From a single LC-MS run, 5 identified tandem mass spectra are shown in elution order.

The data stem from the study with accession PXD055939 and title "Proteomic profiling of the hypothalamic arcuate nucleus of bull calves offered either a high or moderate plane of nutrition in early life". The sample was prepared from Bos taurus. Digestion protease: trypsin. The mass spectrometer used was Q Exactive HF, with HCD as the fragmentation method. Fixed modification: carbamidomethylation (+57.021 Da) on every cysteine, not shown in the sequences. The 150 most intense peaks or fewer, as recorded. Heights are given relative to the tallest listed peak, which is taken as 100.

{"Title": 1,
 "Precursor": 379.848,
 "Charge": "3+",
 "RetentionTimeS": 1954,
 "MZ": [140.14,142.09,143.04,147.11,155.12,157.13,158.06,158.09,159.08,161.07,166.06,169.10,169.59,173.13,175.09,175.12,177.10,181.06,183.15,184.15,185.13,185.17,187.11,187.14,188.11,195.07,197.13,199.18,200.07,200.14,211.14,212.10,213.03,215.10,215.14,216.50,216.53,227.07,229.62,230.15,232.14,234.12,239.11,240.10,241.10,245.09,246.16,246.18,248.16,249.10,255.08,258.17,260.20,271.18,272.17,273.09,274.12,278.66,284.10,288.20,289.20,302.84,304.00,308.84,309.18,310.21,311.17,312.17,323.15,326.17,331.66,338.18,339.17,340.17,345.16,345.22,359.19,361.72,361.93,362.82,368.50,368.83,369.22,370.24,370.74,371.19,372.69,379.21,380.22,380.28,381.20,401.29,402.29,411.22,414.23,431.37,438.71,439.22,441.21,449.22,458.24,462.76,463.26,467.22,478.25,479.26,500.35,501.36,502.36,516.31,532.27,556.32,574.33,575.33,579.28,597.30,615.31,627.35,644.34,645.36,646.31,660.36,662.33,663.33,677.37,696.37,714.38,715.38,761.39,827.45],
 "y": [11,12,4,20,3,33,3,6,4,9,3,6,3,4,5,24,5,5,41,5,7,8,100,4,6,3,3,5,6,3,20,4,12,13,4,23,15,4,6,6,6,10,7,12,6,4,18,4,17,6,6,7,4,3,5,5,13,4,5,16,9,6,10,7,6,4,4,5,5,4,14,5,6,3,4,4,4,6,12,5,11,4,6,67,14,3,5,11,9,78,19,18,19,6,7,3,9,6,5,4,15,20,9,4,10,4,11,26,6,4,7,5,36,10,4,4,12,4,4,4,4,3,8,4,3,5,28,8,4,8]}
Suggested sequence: NFDVNHYTK
Estimated confidence: very likely
Mods: none
Order not shown by the fragments: N1-F2, N5-H6
Labelled peaks: y1 (147.11), y2 (248.16), y5^2+ (331.66), a2 (234.12), y7^2+ (438.71), y5 (662.33), y3 (411.22), y2-18 (230.15), y7^2+ isotope (439.22), y6-17^2+ (372.69), y5-17^2+ (323.15), y5 isotope (663.33), y6 (761.39), b2-17 (245.09)

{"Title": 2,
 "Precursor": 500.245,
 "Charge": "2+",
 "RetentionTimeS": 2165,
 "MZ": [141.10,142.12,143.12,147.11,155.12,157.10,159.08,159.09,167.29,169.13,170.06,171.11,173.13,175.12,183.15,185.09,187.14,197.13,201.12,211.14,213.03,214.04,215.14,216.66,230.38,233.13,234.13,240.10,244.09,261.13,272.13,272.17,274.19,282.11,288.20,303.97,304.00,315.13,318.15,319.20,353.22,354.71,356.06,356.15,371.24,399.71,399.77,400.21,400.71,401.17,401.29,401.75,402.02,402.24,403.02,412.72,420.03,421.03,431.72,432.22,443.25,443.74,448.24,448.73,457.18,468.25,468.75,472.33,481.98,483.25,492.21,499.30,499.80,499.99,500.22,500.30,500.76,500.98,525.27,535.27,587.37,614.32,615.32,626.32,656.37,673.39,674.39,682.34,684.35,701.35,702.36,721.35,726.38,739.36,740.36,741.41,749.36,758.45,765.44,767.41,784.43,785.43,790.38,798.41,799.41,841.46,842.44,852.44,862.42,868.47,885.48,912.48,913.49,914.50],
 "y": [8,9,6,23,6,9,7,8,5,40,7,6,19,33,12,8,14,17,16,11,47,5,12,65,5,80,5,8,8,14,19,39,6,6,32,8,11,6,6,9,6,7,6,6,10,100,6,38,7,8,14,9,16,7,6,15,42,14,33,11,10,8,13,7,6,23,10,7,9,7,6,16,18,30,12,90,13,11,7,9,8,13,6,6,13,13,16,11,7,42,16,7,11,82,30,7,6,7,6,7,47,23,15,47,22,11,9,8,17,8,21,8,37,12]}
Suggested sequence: M[Oxidation]IGFSETAK
Estimated confidence: near certain
Mods: oxidation on M1
Order not shown by the fragments: T7-A8
Labelled peaks: y7 (739.36), a2 (233.13), y7 isotope (740.36), y1 (147.11), prec-64^2+ (468.25), b2-64 (197.13), y2-17 (201.12), b2 (261.13), y4 (448.24), y6 (682.34), prec-64^2+ isotope (468.75), y5 (535.27), y3 (319.20), y8 (852.44), y7-18 (721.35), b3 (318.15), a2 isotope (234.13)

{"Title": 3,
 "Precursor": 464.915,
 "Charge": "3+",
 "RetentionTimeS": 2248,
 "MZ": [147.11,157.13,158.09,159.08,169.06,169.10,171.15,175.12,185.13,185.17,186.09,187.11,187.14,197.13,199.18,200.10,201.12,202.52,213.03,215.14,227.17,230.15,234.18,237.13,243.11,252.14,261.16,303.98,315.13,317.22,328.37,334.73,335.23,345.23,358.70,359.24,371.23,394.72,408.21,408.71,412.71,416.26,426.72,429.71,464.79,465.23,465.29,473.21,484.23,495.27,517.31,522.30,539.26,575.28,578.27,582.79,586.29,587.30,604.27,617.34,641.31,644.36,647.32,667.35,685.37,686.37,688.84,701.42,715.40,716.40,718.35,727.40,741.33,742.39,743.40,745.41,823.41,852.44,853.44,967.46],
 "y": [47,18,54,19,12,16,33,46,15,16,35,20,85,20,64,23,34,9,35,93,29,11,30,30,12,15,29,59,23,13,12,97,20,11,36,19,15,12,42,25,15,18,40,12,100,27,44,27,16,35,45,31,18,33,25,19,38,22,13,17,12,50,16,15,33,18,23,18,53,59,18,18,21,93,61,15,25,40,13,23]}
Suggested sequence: ILAQDPM[Oxidation]LPHNK
Estimated confidence: near certain
Mods: oxidation on M7
Order not shown by the fragments: A3-Q4, P6-L8, P9-H10
Labelled peaks: a2 (199.18), y1 (147.11), y7^2+ (426.72), y7 (852.44), y4 (495.27), y10-17^2+ (575.28), b2 (227.17), y2 (261.16), y8 (967.46), y9-18^2+ (539.26), y7 isotope (853.44), y7-64^2+ (394.72)

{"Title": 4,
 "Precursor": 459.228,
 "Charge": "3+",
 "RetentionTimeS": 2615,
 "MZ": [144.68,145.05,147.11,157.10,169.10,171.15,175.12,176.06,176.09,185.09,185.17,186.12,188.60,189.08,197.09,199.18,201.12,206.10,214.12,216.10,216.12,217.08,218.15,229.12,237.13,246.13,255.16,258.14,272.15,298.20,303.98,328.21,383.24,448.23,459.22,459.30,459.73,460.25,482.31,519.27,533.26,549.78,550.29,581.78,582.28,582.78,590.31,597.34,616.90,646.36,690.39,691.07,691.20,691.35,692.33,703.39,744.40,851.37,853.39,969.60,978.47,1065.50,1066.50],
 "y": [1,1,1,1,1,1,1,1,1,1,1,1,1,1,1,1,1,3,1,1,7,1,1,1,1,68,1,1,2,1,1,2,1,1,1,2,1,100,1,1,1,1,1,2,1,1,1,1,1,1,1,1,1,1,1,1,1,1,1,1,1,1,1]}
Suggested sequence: VNPSSM[Oxidation]FDVHVK
Estimated confidence: very likely
Mods: oxidation on M6
Order not shown by the fragments: V1-N2, S5-M6, H10-V11
Labelled peaks: y10^2+ (581.78), y10^2+ isotope (582.28), b2 (214.12), y1 (147.11), b2-17 (197.09), y4 (482.31), y9 (1065.50), y6 (744.40), a2 (186.12), y3 (383.24), y8 (978.47), y10-64^2+ (549.78), y10^2+ 2nd isotope (582.78), y9 isotope (1066.50), y9^2+ (533.26), y5 (597.34)

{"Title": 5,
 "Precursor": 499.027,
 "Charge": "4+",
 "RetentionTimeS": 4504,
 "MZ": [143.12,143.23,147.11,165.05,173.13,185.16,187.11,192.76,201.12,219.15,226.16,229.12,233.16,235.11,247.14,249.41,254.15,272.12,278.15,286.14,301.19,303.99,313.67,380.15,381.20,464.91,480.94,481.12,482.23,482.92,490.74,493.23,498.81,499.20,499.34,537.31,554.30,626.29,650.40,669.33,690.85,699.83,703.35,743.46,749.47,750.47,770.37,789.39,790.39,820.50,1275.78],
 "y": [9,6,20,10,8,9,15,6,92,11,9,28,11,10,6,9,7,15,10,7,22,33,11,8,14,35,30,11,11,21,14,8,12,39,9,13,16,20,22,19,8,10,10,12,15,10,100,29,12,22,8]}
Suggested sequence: GVDRTPYLGDVAVIVHPGK
Estimated confidence: near certain
Mods: none
Order not shown by the fragments: G1-D3, R4-P6, L8-V11, V15-H16, P17-G18
Labelled peaks: b7 (789.39), y6 (650.40), y3 (301.19), y8 (820.50), y1 (147.11), y7 (749.47), b3 (272.12), y2-17 (187.11), y5 (537.31), b7 isotope (790.39), b6^2+ (313.67), y7 isotope (750.47), internal LGD (286.14)